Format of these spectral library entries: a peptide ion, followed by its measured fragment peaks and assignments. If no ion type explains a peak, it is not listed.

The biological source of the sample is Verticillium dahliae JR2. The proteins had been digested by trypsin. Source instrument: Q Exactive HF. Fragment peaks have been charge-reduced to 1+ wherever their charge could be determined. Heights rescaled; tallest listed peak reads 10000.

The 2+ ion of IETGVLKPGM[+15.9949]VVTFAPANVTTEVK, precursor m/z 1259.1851
215.14: 143 a2+
231.10: 279 int(ET)
242.19: 1727 int(LK)
243.13: 937 b2+
246.18: 866 y2+
258.15: 1455 int(TGV)
270.18: 401 int(GVL)
283.14: 954 int(PAN)
344.18: 186 b3+
357.21: 450 y3-H2O+
371.23: 1341 int(TGVL)
375.22: 372 y3+
382.21: 576 int(PANV)
383.19: 444 b4-H2O+
387.19: 1479 int(ETGV)
401.20: 1243 b4+
472.28: 2122 a5+
476.27: 1011 y4+
482.26: 1632 b5-H2O+
500.27: 4975 b5+
577.32: 1694 y5+
595.35: 745 b6-H2O+
613.36: 2200 b6+
676.39: 457 y6+
723.44: 138 b7-H2O+
741.45: 1133 b7+
790.43: 565 y7+
838.50: 291 b8+
888.96: 312 y17++
940.51: 142 y9-H2O+
941.50: 138 y9-NH3+
953.02: 681 y18++
958.52: 5455 y9+
1029.55: 2106 y10+
1042.56: 149 b10+
1136.60: 161 b22++
1141.62: 299 b11+
1177.62: 189 b23-NH3++
1227.19: 2305 precursor-CH4SO++
1240.69: 406 b12+
1277.67: 2010 y12+
1341.75: 324 b13+
1376.74: 1248 y13+
1475.79: 500 y14+
1488.80: 554 b14+
1495.85: 1401 b15-CH4SO+
1559.85: 3095 b15+
1712.92: 10000 y17-CH4SO+
1727.94: 413 b17+
1758.89: 827 y17-H2O+
1776.93: 6131 y17+
1877.05: 169 b19-CH4SO+
1905.01: 960 y18+
2275.20: 312 y22+
Reliability: very strong, 99%

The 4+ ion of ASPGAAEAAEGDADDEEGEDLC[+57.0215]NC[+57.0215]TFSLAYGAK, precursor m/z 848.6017
244.09: 1417 int(GDA)
245.08: 1526 int(DE)
272.12: 871 int(AAE)
275.08: 1970 int(C[+57.0215]N)
275.17: 4267 y3+
284.09: 1430 int(EGD-H2O)
297.16: 3075 int(PGAA)
302.10: 3498 int(EGD)
360.11: 431 int(DDE)
366.18: 422 b5-H2O+
384.19: 1606 b5+
426.20: 4247 int(PGAAE)
431.14: 1480 int(ADDE)
437.22: 409 b6-H2O+
438.24: 7009 y4+
455.22: 1178 b6+
497.24: 4310 int(PGAAEA)
509.27: 6752 y5+
566.26: 1081 b7-H2O+
584.27: 2878 b7+
622.36: 3213 y6+
637.30: 1824 b8-H2O+
655.31: 3424 b8+
687.80: 314 y12-NH3++
696.31: 495 y12++
708.33: 957 b9-H2O+
709.39: 9360 y7+
726.34: 2605 b9+
837.38: 509 b10-H2O+
855.39: 1839 b10+
856.46: 9793 y8+
957.51: 10000 y9+
1027.44: 958 b12+
1098.46: 525 b13+
1117.54: 6193 y10+
1231.58: 7921 y11+
1328.52: 392 b15+
1374.58: 1332 y12-NH3+
1391.61: 7262 y12+
1619.70: 497 y14+
Reliability: very strong, 99%

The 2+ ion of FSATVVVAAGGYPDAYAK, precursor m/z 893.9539
129.10: 382 y1-H2O+
136.08: 414 Y immonium
147.11: 498 y1+
173.09: 382 int(AT)
199.14: 409 int(VV)
201.12: 659 y2-NH3+
207.11: 421 a2+
213.09: 538 int(PD)
217.10: 1534 b2-H2O+
218.15: 1107 y2+
235.11: 1685 b2+
284.12: 1331 int(PDA)
288.13: 1318 b3-H2O+
306.14: 392 b3+
359.19: 636 int(SATV)
371.23: 417 int(ATVV)
381.21: 1814 y3+
389.18: 4404 b4-H2O+
407.19: 581 b4+
447.19: 589 int(YPDA)
452.25: 2617 y4+
478.26: 489 a5+
488.25: 4341 b5-H2O+
506.26: 557 b5+
518.22: 478 int(PDAYA)
587.32: 1649 b6-H2O+
605.33: 431 b6+
664.33: 10000 y6+
827.40: 609 y7+
884.41: 2294 y8+
941.44: 6909 y9+
1012.47: 6372 y10+
1083.51: 7905 y11+
1182.58: 6924 y12+
1281.64: 6055 y13+
1380.71: 775 y14+
Reliability: very strong, 99%